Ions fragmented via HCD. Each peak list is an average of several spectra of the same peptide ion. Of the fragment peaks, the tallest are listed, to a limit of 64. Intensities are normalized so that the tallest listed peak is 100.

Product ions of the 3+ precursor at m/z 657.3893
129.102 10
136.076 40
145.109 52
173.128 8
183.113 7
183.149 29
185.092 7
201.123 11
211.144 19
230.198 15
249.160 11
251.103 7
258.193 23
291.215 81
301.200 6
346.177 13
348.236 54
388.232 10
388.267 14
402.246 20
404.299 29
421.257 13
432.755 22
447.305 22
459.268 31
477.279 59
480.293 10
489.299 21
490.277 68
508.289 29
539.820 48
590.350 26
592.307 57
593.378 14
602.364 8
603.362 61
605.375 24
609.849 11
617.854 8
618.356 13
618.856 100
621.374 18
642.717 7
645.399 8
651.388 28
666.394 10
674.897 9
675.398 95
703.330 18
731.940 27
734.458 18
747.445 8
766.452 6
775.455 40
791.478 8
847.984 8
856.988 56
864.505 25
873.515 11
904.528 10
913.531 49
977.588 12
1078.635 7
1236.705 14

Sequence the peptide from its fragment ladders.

The precursor ion at m/z 657.3893 carries charge 3+, so its neutral mass is 1969.146 Da.

With water plus a proton (19.018) as the starting point, the y ladder from the C-terminus reads:
y1 291.215: +272.197 = K(+144.10)
y2 348.236: +57.021 = G
y3 477.279: +129.043 = E
y4 592.307: +115.028 = D
y5 864.505: +272.198 = K(+144.10)
y6 977.588: +113.083 = L/I
y7 1078.635: +101.047 = T
y9 1236.705: +158.070 = perhaps A + S, or G + T (order unknown)
Mass difference, last y ion to MH+: 733.45 = residues left unassigned

b series, read from the N-terminus, starting from a proton (1.007):
b1 258.193: +257.186 = L/I with the terminal +144.10
b2 421.257: +163.064 = Y
b3 508.289: +87.032 = S
b4 621.374: +113.085 = L/I
b5 734.458: +113.084 = L/I
b6 791.478: +57.020 = G

Given the precursor mass, the b ion at 791.478 and the y ion at 1078.635 break bonds that are 101.05 apart: T

It matches [iTRAQ4plex]-LYSILGTTLK[iTRAQ4plex]DEGK[iTRAQ4plex], which is 1969.146 Da by calculation. Caveat: nothing in these steps tells L from I.

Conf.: 99%
Annotation:
* 136.076 = immonium Y
* 145.109 = cleaved tag
* 173.128 = internal SI-CO
* 183.113 = internal SI-H2O
* 201.123 = internal SI
* 230.198 = a1
* 251.103 = internal YS
* 258.193 = b1
* 291.215 = y1
* 348.236 = y2
* 388.232 = internal K[iTRAQ4plex]D
* 421.257 = b2
* 432.755 = y5²⁺
* 459.268 = y3-H2O
* 477.279 = y3
* 480.293 = a3
* 489.299 = y6²⁺
* 490.277 = b3-H2O
* 508.289 = b3
* 539.820 = y7²⁺
* 590.350 = y8²⁺
* 592.307 = y4
* 593.378 = a4
* 602.364 = internal TLK[iTRAQ4plex]D
* 603.362 = b4-H2O
* 609.849 = y9-H2O²⁺
* 618.856 = y9²⁺
* 621.374 = b4
* 651.388 = precursor-H2O³⁺
* 666.394 = y10-H2O²⁺
* 675.398 = y10²⁺
* 731.940 = y11²⁺
* 734.458 = b5
* 747.445 = b11²⁺
* 766.452 = y12-H2O²⁺
* 775.455 = y12²⁺
* 791.478 = b6
* 847.984 = y13-H2O²⁺
* 856.988 = y13²⁺
* 864.505 = y5
* 977.588 = y6
* 1078.635 = y7
* 1236.705 = y9